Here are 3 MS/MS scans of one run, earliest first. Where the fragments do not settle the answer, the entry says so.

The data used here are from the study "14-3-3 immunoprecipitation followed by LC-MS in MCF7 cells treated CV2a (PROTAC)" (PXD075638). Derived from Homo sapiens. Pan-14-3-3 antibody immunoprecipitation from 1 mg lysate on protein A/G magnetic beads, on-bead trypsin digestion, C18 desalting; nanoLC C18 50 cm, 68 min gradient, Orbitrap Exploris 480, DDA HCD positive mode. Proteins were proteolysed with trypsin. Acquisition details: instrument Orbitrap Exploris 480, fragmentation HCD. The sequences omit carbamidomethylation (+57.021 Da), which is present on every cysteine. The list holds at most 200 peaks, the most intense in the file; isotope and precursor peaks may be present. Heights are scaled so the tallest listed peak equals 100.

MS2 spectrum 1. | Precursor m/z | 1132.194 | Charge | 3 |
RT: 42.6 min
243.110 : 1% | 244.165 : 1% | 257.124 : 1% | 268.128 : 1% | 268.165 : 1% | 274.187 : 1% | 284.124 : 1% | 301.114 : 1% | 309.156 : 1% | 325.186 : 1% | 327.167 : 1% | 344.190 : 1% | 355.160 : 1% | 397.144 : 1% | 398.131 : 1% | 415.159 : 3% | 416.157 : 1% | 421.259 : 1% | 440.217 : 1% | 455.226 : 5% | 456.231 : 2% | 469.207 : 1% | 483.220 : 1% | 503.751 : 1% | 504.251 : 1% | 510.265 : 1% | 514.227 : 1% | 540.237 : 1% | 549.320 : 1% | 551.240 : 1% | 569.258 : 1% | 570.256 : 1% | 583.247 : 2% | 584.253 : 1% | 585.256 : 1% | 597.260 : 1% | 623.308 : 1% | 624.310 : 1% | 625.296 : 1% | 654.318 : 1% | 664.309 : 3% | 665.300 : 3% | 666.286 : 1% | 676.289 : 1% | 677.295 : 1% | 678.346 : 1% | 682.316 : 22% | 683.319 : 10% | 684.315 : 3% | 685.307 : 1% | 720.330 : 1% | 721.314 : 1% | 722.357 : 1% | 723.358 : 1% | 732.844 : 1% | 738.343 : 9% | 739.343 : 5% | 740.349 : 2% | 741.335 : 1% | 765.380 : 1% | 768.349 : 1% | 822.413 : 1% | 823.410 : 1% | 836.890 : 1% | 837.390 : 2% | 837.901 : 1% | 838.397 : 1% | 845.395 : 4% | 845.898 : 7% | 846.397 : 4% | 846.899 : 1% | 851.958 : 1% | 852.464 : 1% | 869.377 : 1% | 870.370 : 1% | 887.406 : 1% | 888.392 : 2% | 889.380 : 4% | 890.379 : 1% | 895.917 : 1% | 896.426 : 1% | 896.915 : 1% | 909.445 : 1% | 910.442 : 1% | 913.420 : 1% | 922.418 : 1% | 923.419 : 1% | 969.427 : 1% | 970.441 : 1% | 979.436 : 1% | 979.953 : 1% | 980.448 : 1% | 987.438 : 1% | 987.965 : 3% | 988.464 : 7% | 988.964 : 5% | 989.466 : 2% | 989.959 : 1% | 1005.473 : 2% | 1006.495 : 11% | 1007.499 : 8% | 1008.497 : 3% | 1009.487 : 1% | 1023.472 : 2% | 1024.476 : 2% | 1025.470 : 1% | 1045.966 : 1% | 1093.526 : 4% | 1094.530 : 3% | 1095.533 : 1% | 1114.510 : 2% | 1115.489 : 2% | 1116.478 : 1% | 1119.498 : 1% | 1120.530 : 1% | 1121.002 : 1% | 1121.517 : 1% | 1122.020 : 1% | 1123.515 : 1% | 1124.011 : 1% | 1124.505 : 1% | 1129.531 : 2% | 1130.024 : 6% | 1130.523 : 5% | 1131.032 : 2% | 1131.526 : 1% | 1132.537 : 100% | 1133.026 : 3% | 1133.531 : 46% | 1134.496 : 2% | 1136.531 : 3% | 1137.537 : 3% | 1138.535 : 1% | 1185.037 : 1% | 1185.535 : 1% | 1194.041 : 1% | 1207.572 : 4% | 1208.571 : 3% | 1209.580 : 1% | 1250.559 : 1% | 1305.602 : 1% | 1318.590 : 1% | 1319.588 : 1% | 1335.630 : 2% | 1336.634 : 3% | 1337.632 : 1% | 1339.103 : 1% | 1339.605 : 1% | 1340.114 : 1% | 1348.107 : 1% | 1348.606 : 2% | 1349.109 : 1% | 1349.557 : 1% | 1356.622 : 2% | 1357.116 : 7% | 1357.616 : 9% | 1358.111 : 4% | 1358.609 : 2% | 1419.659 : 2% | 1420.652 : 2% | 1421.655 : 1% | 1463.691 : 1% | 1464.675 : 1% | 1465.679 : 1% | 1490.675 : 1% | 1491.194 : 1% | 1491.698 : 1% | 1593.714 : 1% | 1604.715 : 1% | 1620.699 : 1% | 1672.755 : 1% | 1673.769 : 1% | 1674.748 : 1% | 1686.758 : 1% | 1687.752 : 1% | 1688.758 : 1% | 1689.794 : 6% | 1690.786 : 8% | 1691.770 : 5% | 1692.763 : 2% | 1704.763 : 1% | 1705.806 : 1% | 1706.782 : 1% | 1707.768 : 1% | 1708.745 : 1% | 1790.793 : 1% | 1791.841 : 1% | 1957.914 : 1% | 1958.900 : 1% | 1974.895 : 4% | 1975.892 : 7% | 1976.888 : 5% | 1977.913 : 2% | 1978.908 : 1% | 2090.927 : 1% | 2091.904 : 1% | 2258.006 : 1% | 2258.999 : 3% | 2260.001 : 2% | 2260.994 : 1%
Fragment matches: y2 = 274.187, y3 = 421.259, y4 = 549.320, y5 = 678.346, y6 = 765.380, y7 = 822.413, y8 = 909.445, y8++ = 455.226, y9 = 1006.495, y9++ = 503.751, y10 = 1093.526, y11 = 1207.572, y12 = 1335.630, y13 = 1463.691, y15 = 1689.794, y15++ = 845.395, y16++ = 895.917, y18 = 1974.895, y18++ = 987.965, y21 = 2258.006, y21++ = 1129.531, y25++ = 1356.622, b3 = 243.110, b5 = 415.159, b7 = 583.247, b8 = 682.316, b12 = 1136.531, b15 = 1419.659, b18 = 1704.763, y12-NH3 = 1318.590, y15-NH3 = 1672.755, y15-NH3++ = 836.890, y16-NH3++ = 887.406, y18-NH3 = 1957.914, y18-NH3++ = 979.436, y21-H2O++ = 1120.530, y21-NH3++ = 1121.002, y22-NH3++ = 1185.037, y25-NH3++ = 1348.107, b5-H2O = 397.144, b5-NH3 = 398.131, b8-H2O = 664.309, b8-NH3 = 665.300, b12-NH3 = 1119.498, b18-H2O = 1686.758, b18-NH3 = 1687.752, a8 = 654.318, QQ internal = 257.124, PAV internal = 268.165, DPA internal = 284.124, QGD internal = 301.114, PTQ-H2O internal = 309.156, PTQ internal = 327.167, PEQ internal = 355.160, PEQQ internal = 483.220, PADPST internal = 569.258, PEQQN internal = 597.260, y9++ isotope = 504.251, b7 isotope = 584.253, b7 2nd isotope = 585.256, b8 isotope = 683.319, y7 isotope = 823.410, y15-NH3++ isotope = 837.390, y15++ isotope = 845.898, y15++ 2nd isotope = 846.397, y15++ 3rd isotope = 846.899, y16++ isotope = 896.426, y8 isotope = 910.442, y18++ isotope = 988.464, y18++ 2nd isotope = 988.964, y18++ 3rd isotope = 989.466, y9 isotope = 1007.499, y9 2nd isotope = 1008.497, y10 isotope = 1094.530, y10 2nd isotope = 1095.533, y21++ isotope = 1130.024, y21++ 2nd isotope = 1130.523, y21++ 3rd isotope = 1131.032, b12 isotope = 1137.537, b12 2nd isotope = 1138.535, y22-NH3++ isotope = 1185.535, y11 isotope = 1208.571, y11 2nd isotope = 1209.580, y12-NH3 isotope = 1319.588, y12 isotope = 1336.634, y12 2nd isotope = 1337.632, y25-NH3++ isotope = 1348.606, y25-NH3++ 2nd isotope = 1349.109, y25++ isotope = 1357.116, y25++ 2nd isotope = 1357.616, y25++ 3rd isotope = 1358.111, b15 isotope = 1420.652, b15 2nd isotope = 1421.655, y15-NH3 isotope = 1673.769, b18-NH3 isotope = 1688.758, y15 isotope = 1690.786, y18 isotope = 1975.892, y18 2nd isotope = 1976.888, y21 isotope = 2258.999, y21 2nd isotope = 2260.001, y21 3rd isotope = 2260.994
Candidate peptides:
* GGQGDPAVPTQQPADPSTPEQQNSPSGSEQFVR as its M+1 isotope (confidence 0.75)
* GGQGDPAVPTQQPADPSTPEQ[Deamidated]QNSPSGSEQFVR (confidence 0.10)
From protein: Zinc finger protein 185 (ZNF185, O15231)

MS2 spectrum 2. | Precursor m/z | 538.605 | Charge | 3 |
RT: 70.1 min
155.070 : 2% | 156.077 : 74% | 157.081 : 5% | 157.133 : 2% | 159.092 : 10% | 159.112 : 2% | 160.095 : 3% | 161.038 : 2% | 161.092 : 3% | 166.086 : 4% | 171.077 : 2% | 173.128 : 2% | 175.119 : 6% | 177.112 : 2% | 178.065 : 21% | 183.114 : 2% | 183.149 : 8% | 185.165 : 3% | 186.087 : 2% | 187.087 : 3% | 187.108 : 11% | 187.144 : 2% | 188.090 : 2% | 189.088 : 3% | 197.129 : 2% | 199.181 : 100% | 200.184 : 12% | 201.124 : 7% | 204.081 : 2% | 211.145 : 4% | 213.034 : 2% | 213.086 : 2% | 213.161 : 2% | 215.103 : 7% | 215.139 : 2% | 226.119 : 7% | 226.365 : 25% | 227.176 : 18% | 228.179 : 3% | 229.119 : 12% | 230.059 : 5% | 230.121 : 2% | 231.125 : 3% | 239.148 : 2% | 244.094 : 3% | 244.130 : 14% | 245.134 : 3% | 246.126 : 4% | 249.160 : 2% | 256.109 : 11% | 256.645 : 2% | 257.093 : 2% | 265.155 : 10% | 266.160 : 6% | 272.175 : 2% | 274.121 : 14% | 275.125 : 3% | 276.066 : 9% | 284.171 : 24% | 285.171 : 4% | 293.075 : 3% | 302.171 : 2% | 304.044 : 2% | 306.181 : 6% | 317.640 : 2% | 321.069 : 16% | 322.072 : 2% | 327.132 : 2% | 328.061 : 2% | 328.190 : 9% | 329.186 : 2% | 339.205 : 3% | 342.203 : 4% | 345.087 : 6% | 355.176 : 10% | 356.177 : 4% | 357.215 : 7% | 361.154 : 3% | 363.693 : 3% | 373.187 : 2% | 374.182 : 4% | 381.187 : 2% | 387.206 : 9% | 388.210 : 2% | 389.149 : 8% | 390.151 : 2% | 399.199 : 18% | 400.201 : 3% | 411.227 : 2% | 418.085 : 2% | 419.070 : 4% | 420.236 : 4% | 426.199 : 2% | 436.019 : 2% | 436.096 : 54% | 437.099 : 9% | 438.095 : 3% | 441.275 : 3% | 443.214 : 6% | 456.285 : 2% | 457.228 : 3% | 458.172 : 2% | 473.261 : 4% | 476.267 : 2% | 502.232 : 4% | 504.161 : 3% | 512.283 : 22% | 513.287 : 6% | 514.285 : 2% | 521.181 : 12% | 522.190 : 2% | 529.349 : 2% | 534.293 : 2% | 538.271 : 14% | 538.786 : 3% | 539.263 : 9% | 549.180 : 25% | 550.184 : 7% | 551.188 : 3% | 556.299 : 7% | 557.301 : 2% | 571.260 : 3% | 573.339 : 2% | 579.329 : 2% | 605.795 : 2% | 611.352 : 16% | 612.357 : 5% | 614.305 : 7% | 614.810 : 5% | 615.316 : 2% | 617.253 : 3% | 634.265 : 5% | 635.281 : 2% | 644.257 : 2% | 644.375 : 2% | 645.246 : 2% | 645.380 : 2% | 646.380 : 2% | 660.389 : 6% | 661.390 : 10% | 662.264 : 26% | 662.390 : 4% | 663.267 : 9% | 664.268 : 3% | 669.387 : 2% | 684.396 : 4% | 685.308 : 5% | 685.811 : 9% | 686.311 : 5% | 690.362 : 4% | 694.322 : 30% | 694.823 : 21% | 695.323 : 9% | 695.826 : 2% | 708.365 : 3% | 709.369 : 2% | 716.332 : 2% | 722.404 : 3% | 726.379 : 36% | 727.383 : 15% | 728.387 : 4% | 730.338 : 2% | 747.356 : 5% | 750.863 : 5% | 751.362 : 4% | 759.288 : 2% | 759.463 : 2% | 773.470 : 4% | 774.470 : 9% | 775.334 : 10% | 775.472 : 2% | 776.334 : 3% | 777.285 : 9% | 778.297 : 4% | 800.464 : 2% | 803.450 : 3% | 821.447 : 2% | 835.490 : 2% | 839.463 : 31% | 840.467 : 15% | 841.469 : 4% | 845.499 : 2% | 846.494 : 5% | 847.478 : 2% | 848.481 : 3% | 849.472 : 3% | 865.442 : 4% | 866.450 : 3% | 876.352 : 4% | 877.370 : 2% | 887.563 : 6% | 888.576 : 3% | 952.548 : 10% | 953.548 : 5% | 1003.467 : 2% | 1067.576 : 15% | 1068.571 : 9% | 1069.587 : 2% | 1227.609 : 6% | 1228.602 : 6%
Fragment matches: y1 = 156.077, y2 = 284.171, y3 = 399.199, y4 = 512.283, y4++ = 256.645, y5 = 611.352, y5++ = 306.181, y6 = 726.379, y6++ = 363.693, y7 = 839.463, y7++ = 420.236, y8 = 952.548, y9 = 1067.576, y9++ = 534.293, y10 = 1227.609, y10++ = 614.305, y11++ = 694.322, y12++ = 750.863, b2 = 227.176, b3 = 387.206, b5 = 662.264, b8 = 1003.467, y2-H2O = 266.160, y3-H2O = 381.187, y6-H2O = 708.365, y6-NH3++ = 355.176, y7-H2O = 821.447, y7-H2O++ = 411.227, y10-NH3++ = 605.795, y11-NH3++ = 685.811, b5-H2O = 644.257, a2 = 199.181, a5 = 634.265, VL-CO internal = 185.165, DV-CO internal = 187.108, DI-CO internal = 201.124, VL internal = 213.161, DV internal = 215.103, DI internal = 229.119, DK internal = 244.130, IC-CO internal = 246.126, IC internal = 274.121, CD internal = 276.066, CC-CO internal = 293.075, CC internal = 321.069, LDV internal = 328.190, DIL internal = 342.203, LDK internal = 357.215, CDI internal = 389.149, CCD internal = 436.096, DVLD internal = 443.214, VLDK internal = 456.285, DILD internal = 457.228, CDIL internal = 502.232, ICCD internal = 549.180, y1 isotope = 157.081, a2 isotope = 200.184, b2 isotope = 228.179, DI internal isotope = 230.121, DK internal isotope = 245.134, IC internal isotope = 275.125, y2 isotope = 285.171, CC internal isotope = 322.072, b3 isotope = 388.210, CDI internal isotope = 390.151, y3 isotope = 400.201, CCD internal isotope = 437.099, y4 isotope = 513.287, ICCD internal isotope = 550.184, ICCD internal 2nd isotope = 551.188, y5 isotope = 612.357, y10++ isotope = 614.810, y10++ 2nd isotope = 615.316, b5 isotope = 663.267, b5 2nd isotope = 664.268, y11-NH3++ isotope = 686.311, y11++ isotope = 694.823, y11++ 2nd isotope = 695.323, y11++ 3rd isotope = 695.826, y6-H2O isotope = 709.369, y6 isotope = 727.383, y6 2nd isotope = 728.387, y12++ isotope = 751.362, y7 isotope = 840.467, y7 2nd isotope = 841.469, y8 isotope = 953.548, y9 isotope = 1068.571, y10 isotope = 1228.602
Candidate peptides:
* LICCDILDVLDKH (confidence 0.99)
From protein: 14-3-3 protein epsilon (YWHAE, P62258)
Order taken from the database: none

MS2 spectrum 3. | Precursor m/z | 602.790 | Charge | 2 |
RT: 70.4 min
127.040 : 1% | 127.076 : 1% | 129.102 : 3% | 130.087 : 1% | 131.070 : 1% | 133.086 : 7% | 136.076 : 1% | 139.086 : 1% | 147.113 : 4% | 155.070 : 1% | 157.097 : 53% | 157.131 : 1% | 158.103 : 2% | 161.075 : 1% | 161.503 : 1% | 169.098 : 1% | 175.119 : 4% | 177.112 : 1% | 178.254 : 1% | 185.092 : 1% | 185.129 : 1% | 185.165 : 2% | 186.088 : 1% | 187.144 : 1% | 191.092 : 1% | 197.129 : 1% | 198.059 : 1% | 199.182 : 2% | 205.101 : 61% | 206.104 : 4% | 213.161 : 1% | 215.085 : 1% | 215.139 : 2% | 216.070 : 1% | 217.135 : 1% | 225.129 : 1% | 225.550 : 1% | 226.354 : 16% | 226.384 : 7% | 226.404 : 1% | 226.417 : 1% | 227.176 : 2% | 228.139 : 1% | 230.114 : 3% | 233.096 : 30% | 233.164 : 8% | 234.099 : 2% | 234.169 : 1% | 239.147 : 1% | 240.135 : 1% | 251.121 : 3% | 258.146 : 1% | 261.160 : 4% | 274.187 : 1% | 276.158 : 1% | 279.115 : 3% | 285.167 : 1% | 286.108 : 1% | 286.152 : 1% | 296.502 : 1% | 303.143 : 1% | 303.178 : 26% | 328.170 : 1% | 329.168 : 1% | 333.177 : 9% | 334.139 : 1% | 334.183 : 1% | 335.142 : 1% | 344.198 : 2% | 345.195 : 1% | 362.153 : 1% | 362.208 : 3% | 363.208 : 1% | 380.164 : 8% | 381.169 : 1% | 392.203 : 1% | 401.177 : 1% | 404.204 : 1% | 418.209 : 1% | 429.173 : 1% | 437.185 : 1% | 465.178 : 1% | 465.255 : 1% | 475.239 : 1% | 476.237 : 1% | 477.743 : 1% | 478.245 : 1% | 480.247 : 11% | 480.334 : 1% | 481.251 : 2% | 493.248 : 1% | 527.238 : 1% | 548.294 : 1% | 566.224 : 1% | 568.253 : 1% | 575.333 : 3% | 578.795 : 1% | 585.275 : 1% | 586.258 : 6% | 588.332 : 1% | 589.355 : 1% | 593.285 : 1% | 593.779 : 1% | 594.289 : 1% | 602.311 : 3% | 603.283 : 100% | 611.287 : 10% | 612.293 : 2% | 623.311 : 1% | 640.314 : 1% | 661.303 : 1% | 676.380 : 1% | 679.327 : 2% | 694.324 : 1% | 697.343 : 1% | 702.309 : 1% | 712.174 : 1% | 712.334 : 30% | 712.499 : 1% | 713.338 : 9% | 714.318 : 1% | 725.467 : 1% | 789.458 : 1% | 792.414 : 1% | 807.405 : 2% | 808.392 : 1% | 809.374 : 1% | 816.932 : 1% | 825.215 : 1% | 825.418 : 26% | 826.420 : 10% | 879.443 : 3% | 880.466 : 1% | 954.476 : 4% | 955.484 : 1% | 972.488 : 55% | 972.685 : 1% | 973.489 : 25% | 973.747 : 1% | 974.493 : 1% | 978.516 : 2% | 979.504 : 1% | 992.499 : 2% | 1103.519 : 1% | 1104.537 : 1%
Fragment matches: y1 = 147.113, y2 = 276.158, y3 = 333.177, y4 = 480.247, y5 = 611.287, y6 = 712.334, y7 = 825.418, y8 = 972.488, y9 = 1103.519, b2 = 233.096, b3 = 380.164, b4 = 493.248, y1-H2O = 129.102, y1-NH3 = 130.087, y2-H2O = 258.146, y6-H2O = 694.324, y7-H2O = 807.405, y7-NH3 = 808.392, y7-H2O++ = 404.204, y8-H2O = 954.476, y8-H2O++ = 477.743, b2-H2O = 215.085, b3-H2O = 362.153, b4-H2O = 475.239, a2 = 205.101, a4 = 465.255, LT-CO internal = 187.144, LT-H2O internal = 197.129, LT internal = 215.139, FL-CO internal = 233.164, MF-CO internal = 251.121, FL internal = 261.160, MF internal = 279.115, FGE internal = 334.139, FLT-H2O internal = 344.198, FLT internal = 362.208, MFL internal = 392.203, TMFG internal = 437.185, MFGE internal = 465.178, a2 isotope = 206.104, b2 isotope = 234.099, FL-CO internal isotope = 234.169, y3 isotope = 334.183, FLT internal isotope = 363.208, b3 isotope = 381.169, y8-H2O++ isotope = 478.245, y4 isotope = 481.251, y5 isotope = 612.293, y6 isotope = 713.338, y7 isotope = 826.420, y8-H2O isotope = 955.484, y8 isotope = 973.489, y8 2nd isotope = 974.493
Candidate peptides:
* TMFLTMFGEK (confidence 0.99)
Order taken from the database: none